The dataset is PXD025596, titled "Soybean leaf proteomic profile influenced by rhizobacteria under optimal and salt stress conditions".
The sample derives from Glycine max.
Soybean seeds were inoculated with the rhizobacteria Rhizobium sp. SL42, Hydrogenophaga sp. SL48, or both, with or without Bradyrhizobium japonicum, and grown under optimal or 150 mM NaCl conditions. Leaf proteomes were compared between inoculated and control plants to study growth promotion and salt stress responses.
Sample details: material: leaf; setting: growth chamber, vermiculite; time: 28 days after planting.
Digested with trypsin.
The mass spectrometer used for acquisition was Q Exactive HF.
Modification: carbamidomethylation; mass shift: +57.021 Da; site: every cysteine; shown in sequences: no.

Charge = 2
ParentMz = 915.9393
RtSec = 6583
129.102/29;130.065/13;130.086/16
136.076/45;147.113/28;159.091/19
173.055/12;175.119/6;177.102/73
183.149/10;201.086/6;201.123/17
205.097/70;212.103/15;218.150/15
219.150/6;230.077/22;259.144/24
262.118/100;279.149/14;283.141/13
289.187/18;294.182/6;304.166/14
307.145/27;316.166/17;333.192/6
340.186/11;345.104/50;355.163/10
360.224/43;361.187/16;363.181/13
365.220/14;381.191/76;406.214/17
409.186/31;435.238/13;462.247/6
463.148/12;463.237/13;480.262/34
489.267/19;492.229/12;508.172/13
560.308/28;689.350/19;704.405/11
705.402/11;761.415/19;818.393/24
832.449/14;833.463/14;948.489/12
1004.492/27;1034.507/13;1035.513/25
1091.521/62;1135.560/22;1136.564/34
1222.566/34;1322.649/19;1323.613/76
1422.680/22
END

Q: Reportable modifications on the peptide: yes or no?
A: No, none to report.

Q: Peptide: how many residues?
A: The peptide has 18 residues.

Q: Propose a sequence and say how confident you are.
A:
- GFGFVTMSSVEEAEAAAK, probability 0.90

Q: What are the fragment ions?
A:
b3	262.118
y13	1323.613
a4	381.191
a2	177.102
b2	205.097
y11	1091.521
y4	360.224
y12	1222.566
b4	409.186
y1-H2O	129.102
y6	560.308
y1	147.113
y10	1004.492
y8	818.393
y14	1422.680
y7	689.350
y5	489.267
y3	289.187
y2-NH3	201.123
y1-NH3	130.086
y2	218.150
internal GFV	304.166
internal EA	201.086
Probably co-isolated: DGGDYWTSDAGPLEAFK (2+), giving b2 173.055, b3 230.077, y2 294.182, b4 345.104, y3 365.220, y7 761.415, y11 1135.560